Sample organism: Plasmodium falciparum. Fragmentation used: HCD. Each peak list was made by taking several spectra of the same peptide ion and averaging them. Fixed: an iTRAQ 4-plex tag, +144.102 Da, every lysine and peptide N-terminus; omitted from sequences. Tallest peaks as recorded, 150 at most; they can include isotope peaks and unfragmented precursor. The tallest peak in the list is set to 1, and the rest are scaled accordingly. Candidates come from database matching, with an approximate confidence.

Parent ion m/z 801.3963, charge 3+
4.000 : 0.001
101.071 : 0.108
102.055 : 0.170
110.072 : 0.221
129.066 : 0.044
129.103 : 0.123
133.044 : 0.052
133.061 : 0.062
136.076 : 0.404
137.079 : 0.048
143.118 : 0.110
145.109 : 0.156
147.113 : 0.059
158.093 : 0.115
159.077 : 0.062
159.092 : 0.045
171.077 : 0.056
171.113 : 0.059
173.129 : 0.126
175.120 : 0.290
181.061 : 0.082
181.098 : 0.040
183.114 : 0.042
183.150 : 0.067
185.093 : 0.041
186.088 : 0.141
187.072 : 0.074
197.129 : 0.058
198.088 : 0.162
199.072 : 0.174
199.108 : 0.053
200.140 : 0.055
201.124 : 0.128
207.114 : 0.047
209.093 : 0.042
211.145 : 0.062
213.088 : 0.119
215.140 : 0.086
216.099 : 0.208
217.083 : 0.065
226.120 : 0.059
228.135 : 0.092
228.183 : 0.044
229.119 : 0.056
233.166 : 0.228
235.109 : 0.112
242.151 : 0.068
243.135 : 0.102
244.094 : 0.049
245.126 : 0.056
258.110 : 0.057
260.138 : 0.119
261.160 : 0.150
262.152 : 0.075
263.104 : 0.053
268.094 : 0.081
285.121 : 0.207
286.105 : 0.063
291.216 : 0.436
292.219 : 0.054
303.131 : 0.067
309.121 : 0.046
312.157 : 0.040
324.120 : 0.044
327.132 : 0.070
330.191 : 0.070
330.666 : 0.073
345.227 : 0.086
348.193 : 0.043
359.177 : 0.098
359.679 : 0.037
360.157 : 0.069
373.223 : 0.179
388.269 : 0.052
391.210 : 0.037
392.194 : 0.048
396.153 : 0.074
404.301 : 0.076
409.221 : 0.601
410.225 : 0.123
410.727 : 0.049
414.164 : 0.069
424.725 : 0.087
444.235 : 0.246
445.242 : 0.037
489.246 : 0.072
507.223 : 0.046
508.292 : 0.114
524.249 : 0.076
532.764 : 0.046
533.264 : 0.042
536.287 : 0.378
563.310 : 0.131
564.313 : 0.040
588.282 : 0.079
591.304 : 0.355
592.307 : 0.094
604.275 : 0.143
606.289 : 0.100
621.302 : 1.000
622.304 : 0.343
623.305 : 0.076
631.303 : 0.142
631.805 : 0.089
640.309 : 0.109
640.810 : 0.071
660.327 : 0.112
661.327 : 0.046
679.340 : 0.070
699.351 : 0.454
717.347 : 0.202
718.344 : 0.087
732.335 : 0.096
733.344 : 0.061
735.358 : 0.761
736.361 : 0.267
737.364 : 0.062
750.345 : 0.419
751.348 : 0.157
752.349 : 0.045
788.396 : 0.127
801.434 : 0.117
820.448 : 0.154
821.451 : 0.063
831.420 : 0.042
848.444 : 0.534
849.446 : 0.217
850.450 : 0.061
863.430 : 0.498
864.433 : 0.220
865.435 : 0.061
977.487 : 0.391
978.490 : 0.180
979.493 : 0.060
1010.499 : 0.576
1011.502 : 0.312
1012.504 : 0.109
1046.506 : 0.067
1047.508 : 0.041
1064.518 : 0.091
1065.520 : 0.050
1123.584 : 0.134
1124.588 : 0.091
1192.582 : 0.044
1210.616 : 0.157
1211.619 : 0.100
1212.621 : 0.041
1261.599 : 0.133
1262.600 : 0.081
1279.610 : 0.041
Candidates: {"GQNFSGIESQSLFIEPDFSR": 0.99}
Share of listed intensity explained: 69%; Bond coverage: 17 of 19; Taxon: Plasmodium falciparum; Residues the ladder does not order: G1-Q2, S5-G6
Annotation: 101.071 immonium Q; 102.055 immonium E; 143.118 int. GI-CO; 145.109 intact tag; 158.093 y(1)-NH3; 171.113 int. GI; 173.129 int. SL-CO; 175.120 y(1); 183.114 int. SL-H2O; 185.093 int. PD-CO; 198.088 int. SQ-H2O; 199.072 int. ES-H2O; 201.124 int. SL; 207.114 int. FS-CO; 213.088 int. PD; 215.140 int. IE-CO; 216.099 int. SQ; 217.083 int. ES; 233.166 int. LF-CO; 235.109 int. FS; 243.135 int. IE; 245.126 y(2)-NH3; 261.160 int. LF; 262.152 y(2); 263.104 int. DF; 285.121 int. SQS-H2O; 303.131 int. SQS; 330.191 b(2); 348.193 int. SLF; 360.157 int. PDF; 391.210 y(3)-H2O; 392.194 y(3)-NH3; 409.221 y(3); 410.225 y(3) iso1; 444.235 b(3); 445.242 b(3) iso1; 507.223 y(4)-NH3; 524.249 y(4); 563.310 a(4); 564.313 a(4) iso1; 591.304 b(4); 592.307 b(4) iso1; 604.275 y(5)-NH3; 621.302 y(5); 622.304 y(5) iso1; 623.305 y(5) iso2; 660.327 b(5)-H2O; 661.327 b(5)-H2O iso1; 717.347 b(6)-H2O; 718.344 b(6)-H2O iso1; 732.335 y(6)-H2O; 733.344 y(6)-H2O iso1; 735.358 b(6); 736.361 b(6) iso1; 737.364 b(6) iso2; 750.345 y(6); 751.348 y(6) iso1; 752.349 y(6) iso2; 820.448 a(7); 821.451 a(7) iso1; 831.420 b(7)-NH3; 848.444 b(7); 849.446 b(7) iso1; 850.450 b(7) iso2; 863.430 y(7); 864.433 y(7) iso1; 865.435 y(7) iso2; 977.487 b(8); 978.490 b(8) iso1; 979.493 b(8) iso2; 1010.499 y(8); 1011.502 y(8) iso1; 1012.504 y(8) iso2; 1046.506 b(9)-H2O; 1047.508 b(9)-H2O iso1; 1064.518 b(9); 1065.520 b(9) iso1; 1123.584 y(9); 1124.588 y(9) iso1; 1192.582 b(10); 1210.616 y(10); 1211.619 y(10) iso1; 1212.621 y(10) iso2; 1261.599 b(11)-H2O; 1262.600 b(11)-H2O iso1; 1279.610 b(11)